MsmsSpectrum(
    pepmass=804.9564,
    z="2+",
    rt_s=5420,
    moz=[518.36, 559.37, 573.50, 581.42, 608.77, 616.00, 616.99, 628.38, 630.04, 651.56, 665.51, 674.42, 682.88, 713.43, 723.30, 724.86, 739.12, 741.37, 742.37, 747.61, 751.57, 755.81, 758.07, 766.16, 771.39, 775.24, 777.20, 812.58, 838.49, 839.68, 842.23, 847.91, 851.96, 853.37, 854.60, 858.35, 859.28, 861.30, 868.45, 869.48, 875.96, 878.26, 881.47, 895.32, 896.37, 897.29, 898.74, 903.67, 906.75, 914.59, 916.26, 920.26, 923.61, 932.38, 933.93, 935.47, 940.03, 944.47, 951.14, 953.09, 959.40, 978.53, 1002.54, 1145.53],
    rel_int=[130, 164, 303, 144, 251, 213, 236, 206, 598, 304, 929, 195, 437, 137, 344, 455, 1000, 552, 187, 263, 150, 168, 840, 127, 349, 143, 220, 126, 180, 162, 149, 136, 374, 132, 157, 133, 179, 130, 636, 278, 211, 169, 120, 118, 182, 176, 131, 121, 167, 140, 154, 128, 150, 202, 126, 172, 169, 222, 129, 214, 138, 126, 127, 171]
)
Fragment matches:
- y6, 674.42
- y7 +P, 771.39
- y8 +P, 868.45
- y12^2, 682.88
- y13^2 +E, 747.61
- b5, 628.38
- b6 +L, 741.37
- b7 +P, 838.49
- b8 +P, 935.47
- b10 +PI, 1145.53
- b10^2, 573.50
- b11^2 +I, 630.04
- b12^2 +A, 665.51
- b13^2 +F, 739.12
- b6-18, 723.30
- a6, 713.43
- b6 M+1, 742.37
- y8 M+1, 869.48
Putative IDs:
1. DEVRKLPPPIIAFN | 0.99
Formula: C75H121N19O20
Theoretical neutral mass: 1607.9035 Da
Bonds covered: 10 of 13
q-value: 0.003
From protein: Uncharacterized ABC transporter ATP-binding protein C16H5.08c (SPBC16H5.08c, O42943)
Taxon: Schizosaccharomyces pombe
Measured neutral mass: 1607.898 Da

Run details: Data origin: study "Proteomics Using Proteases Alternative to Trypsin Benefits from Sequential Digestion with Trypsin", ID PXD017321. The sample material stems from Schizosaccharomyces pombe OY26. Recorded for this sample: strain: oy26; material: whole cell lysate; extract: in-gel digest with AspN. The digest was prepared with Asp-N. These are CID spectra acquired on LTQ Orbitrap Elite. Fragments were measured at unit resolution, so match them within 0.5 m/z.